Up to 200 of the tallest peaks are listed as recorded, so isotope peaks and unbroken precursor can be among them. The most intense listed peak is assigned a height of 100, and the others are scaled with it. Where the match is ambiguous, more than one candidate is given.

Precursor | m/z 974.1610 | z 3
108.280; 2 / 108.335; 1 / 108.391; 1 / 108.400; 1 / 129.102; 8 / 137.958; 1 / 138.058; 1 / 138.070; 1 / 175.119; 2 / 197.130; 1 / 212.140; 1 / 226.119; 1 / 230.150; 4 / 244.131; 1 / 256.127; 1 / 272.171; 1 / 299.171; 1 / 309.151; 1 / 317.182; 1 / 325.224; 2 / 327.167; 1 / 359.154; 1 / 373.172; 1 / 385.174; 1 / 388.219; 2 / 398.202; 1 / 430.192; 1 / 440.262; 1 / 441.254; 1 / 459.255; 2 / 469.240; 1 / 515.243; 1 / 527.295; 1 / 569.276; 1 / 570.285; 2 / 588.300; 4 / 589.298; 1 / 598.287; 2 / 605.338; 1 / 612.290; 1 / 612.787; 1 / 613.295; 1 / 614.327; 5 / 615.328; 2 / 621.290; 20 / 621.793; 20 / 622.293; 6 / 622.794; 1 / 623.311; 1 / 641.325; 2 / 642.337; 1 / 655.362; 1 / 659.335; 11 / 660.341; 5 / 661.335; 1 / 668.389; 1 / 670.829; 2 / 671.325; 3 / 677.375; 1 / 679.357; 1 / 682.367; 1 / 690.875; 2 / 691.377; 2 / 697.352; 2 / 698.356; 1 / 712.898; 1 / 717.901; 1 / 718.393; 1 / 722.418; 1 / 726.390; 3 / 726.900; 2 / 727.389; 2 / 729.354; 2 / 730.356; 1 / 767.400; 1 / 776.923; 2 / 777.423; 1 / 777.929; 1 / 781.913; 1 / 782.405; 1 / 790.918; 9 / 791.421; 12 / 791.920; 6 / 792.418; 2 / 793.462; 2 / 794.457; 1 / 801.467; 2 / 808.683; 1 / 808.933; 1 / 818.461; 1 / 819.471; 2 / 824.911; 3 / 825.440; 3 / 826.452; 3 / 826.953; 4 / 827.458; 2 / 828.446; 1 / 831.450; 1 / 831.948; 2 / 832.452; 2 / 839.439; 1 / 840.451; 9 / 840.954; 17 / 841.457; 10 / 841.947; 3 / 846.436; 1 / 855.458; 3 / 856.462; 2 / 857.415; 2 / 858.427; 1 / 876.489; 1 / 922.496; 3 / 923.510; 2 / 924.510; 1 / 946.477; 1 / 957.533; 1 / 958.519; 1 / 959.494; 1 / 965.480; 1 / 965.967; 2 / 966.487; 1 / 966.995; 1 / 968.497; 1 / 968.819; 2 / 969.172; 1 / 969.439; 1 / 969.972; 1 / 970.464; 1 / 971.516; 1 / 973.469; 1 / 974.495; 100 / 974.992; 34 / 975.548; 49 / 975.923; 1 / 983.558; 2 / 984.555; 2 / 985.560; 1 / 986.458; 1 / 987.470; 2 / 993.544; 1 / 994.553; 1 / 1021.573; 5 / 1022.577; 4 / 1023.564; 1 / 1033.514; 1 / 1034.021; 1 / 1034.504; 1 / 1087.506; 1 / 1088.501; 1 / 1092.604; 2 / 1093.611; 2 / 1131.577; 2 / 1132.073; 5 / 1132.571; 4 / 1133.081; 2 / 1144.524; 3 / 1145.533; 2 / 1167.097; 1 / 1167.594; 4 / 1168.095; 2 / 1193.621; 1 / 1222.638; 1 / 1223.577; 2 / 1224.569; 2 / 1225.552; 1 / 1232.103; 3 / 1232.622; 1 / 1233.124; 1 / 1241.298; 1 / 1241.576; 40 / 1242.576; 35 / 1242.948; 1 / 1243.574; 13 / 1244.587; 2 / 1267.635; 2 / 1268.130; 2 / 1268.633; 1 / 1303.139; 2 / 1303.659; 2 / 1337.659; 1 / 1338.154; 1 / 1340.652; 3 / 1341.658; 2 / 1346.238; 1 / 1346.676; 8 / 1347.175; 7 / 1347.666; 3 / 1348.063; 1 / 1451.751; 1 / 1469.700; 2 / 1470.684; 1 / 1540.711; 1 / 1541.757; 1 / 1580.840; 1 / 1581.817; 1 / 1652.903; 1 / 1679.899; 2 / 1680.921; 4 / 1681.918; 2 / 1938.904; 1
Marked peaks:
175.119 y1
197.130 internal PV
212.140 b2-H2O
226.119 internal PQ
230.150 b2
244.131 internal TAA
272.171 y2
299.171 b3-H2O
317.182 b3
325.224 internal PVK
327.167 internal PQT
359.154 internal TEQ
373.172 internal TAAE
385.174 internal PGTE
388.219 b4
398.202 internal PQTA
440.262 y4
459.255 b5
469.240 internal PQTAA
527.295 y5
570.285 b6-H2O
588.300 b6
589.298 b6 iso1
598.287 internal PQTAAE
612.290 y12-H2O^2
612.787 y12-H2O^2 iso1
614.327 y6
615.328 y6 iso1
621.290 y12^2
621.793 y12^2 iso1
622.293 y12^2 iso2
622.794 y12^2 iso3
641.325 b7-H2O
655.362 b13^2
659.335 b7
660.341 b7 iso1
670.829 y13^2
671.325 y13^2 iso1
682.367 b14-NH3^2
690.875 b14^2
691.377 b14^2 iso1
726.390 b15^2
729.354 y7
730.356 y7 iso1
781.913 b16-H2O^2
782.405 b16-NH3^2
790.918 b16^2
791.421 b16^2 iso1
791.920 b16^2 iso2
792.418 b16^2 iso3
827.458 a9
831.450 b17-H2O^2
831.948 b17-NH3^2
832.452 b17-NH3^2 iso1
840.451 b17^2
840.954 b17^2 iso1
841.457 b17^2 iso2
855.458 b9
856.462 b9 iso1
857.415 y8
959.494 b20-NH3^2
968.497 prec-NH3^3
969.439 y9-NH3
983.558 b10
984.555 b10 iso1
985.560 b10 iso2
986.458 y9
987.470 y9 iso1
1033.514 y20^2
1034.021 y20^2 iso1
1087.506 y10
1088.501 y10 iso1
1131.577 y22^2
1132.073 y22^2 iso1
1132.571 y22^2 iso2
1133.081 y22^2 iso3
1144.524 y11
1145.533 y11 iso1
1167.097 y23^2
1223.577 y12-H2O
1232.103 b25-H2O^2
1241.576 y12
1242.576 y12 iso1
1243.574 y12 iso2
1244.587 y12 iso3
1337.659 y27-NH3^2
1338.154 y27-NH3^2 iso1
1340.652 y13
1341.658 y13 iso1
1469.700 y14
1540.711 y15
1580.840 b16
1679.899 b17
Suggested sequence: TKSAAEAPVKPQTAAEVPGTEQDSSPAPR
Reliability: high
Share of listed intensity explained: 50% | Cleavages seen: 23 of 28 | From protein: Transcription termination factor Rho (rho, B2UQ10) | Measured neutral mass: 2919.461 Da | Stretches of unproven order: T1-K2, P8-V9, P11-T13, P26-A27

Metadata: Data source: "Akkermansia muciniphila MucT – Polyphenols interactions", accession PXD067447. The analysed material came from Akkermansia muciniphila ATCC BAA-835. Sample conditions: strain: MucT (ATCC BAA-835); material: cells; medium: basal medium; treatment: vehicle control; time: 12 h. Proteolysis was carried out with trypsin. The spectra come from Orbitrap Exploris 480, and fragmentation was by HCD.